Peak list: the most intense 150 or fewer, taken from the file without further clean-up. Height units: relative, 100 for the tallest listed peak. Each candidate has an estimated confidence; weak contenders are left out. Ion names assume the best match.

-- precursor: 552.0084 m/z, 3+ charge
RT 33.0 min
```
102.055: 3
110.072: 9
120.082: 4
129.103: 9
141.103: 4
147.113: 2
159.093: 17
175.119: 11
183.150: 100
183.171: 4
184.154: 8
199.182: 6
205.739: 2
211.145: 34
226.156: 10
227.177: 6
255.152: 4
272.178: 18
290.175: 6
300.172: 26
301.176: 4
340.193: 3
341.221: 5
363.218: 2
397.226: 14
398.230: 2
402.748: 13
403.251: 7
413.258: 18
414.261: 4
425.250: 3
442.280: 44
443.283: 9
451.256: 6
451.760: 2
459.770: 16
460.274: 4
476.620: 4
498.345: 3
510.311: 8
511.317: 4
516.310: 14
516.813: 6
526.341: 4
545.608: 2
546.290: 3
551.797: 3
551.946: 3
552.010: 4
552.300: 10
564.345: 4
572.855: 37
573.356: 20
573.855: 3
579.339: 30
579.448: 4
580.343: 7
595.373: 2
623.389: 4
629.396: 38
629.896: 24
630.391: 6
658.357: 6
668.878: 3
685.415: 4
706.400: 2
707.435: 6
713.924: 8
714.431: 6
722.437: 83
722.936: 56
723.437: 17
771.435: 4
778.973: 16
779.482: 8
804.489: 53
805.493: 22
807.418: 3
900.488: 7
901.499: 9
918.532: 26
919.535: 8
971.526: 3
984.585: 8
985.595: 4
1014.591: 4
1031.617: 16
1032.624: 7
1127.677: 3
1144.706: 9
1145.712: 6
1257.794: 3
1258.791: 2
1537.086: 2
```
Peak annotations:
- imm(H), 110.072
- imm(W), 159.093
- y1+, 175.119
- a2+, 183.150
- a2+ M+1, 184.154
- internal-LL-CO, 199.182
- b2+, 211.145
- internal-PK, 226.156
- internal-LL, 227.177
- internal-IW-CO, 272.178
- y5++, 290.175
- internal-IW, 300.172
- internal-IW M+1, 301.176
- internal-LLN, 341.221
- internal-PKH, 363.218
- b3+, 397.226
- b3+ M+1, 398.230
- y7++, 402.748
- y7++ M+1, 403.251
- internal-IWL, 413.258
- internal-IWL M+1, 414.261
- y4-NH3+, 425.250
- y4+, 442.280
- y4+ M+1, 443.283
- y8-NH3++, 451.256
- y8-NH3++ M+1, 451.760
- y8++, 459.770
- y8++ M+1, 460.274
- b4+, 510.311
- b4+ M+1, 511.317
- y9++, 516.310
- y9++ M+1, 516.813
- internal-IWLL, 526.341
- precursor+++, 552.010
- y10-NH3++, 564.345
- y10++, 572.855
- y10++ M+1, 573.356
- y10++ M+2, 573.855
- y5+, 579.339
- y5+ M+1, 580.343
- b5+, 623.389
- y11++, 629.396
- y11++ M+1, 629.896
- y6+, 707.435
- y12-NH3++, 713.924
- y12-NH3++ M+1, 714.431
- y12++, 722.437
- y12++ M+1, 722.936
- y12++ M+2, 723.437
- y13++, 778.973
- y13++ M+1, 779.482
- y7+, 804.489
- y7+ M+1, 805.493
- y8-NH3+, 901.499
- y8+, 918.532
- y8+ M+1, 919.535
- y9-NH3+, 1014.591
- y9+, 1031.617
- y9+ M+1, 1032.624
- y10-NH3+, 1127.677
- y10+, 1144.706
- y10+ M+1, 1145.712
- y11+, 1257.794
- y11+ M+1, 1258.791
Candidates, best first:
1. PIWLLLNPKHPAVR (99%)
Modifications: none; Calculated mass: 1652.9879 Da; Share of listed intensity explained: 89%; Cleavages seen: 11 of 13; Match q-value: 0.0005; Source protein: Uncharacterized protein (DEACI_0572, A0A8S0VVP9); Species: Acididesulfobacillus acetoxydans; Observed mass: 1653.003 Da; Peptide ends: one end was not made by the enzyme

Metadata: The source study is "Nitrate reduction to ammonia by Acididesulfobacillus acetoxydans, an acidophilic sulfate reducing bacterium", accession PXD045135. The sample comes from Acididesulfobacillus acetoxydans. Recorded for this sample: strain: DSM 29876; material: cells; medium: anoxic basal medium with glycerol and yeast extract; time: mid-exponential phase; treatment: sulfate as electron acceptor (20 mM sulfate). Proteins were cut into peptides with trypsin. Acquisition details: instrument Orbitrap Exploris 480, fragmentation HCD.